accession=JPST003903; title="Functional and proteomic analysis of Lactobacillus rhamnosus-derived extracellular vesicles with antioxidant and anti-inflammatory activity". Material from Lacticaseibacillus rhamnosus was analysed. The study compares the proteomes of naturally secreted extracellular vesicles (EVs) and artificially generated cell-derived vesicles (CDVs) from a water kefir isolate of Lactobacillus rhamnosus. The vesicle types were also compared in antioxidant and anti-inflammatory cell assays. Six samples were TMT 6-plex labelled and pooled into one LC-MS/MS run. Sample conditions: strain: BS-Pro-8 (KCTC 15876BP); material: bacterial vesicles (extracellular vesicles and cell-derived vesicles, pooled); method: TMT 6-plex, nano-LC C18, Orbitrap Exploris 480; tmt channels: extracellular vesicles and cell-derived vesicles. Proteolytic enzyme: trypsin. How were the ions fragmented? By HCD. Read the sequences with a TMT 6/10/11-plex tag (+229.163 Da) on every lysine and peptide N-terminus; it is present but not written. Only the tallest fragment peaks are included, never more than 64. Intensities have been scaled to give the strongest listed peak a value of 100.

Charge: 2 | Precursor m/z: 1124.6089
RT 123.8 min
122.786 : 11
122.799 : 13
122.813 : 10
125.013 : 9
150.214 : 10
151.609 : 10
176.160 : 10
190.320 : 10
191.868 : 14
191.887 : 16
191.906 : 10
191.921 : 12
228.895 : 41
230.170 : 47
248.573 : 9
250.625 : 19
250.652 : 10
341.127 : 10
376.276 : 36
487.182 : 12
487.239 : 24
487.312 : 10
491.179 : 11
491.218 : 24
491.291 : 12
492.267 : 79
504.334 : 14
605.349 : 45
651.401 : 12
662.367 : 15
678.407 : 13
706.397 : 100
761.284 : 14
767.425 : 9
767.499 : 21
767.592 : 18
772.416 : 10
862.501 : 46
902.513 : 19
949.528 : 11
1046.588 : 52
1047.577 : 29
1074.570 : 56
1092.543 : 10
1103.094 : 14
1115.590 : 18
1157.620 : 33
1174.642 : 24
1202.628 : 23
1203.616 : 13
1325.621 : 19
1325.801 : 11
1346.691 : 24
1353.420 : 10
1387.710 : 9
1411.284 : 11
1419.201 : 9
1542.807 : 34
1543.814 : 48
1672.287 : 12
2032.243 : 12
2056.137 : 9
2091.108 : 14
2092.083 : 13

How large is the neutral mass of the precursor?
That works out to 2247.203 Da: (m/z − 1.00728) × 2.

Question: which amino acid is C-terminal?
It is lysine (K).

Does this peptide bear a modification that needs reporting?
No.

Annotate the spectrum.
376.276 y1 | 504.334 y2 | 651.401 y3 | 862.501 y5 | 949.528 y6 | 1046.588 y7 | 1174.642 y8 | 1346.691 y10 | 1542.807 y12 | 492.267 b2 | 605.349 b3 | 706.397 b4 | 902.513 b6 | 1074.570 b8 | 1202.628 b9 | 487.312 y2-NH3 | 1157.620 y8-NH3 | 678.407 a4 | 1115.590 parent-H2O++ | 230.170 whole tag | 1543.814 y12 iso1

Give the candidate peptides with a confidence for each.
1. FDLTPVGDQPSPNFQK (99%)

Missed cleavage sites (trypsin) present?
Zero missed sites.

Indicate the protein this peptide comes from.
Ribonuclease J (rnj, A0AAX0K2T1), residues 169 to 184.

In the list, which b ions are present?
b2, b3, b4, b6, b8 and b9.

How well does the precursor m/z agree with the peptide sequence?
Against the calculated m/z of 1124.6043, the error is +4.1 ppm.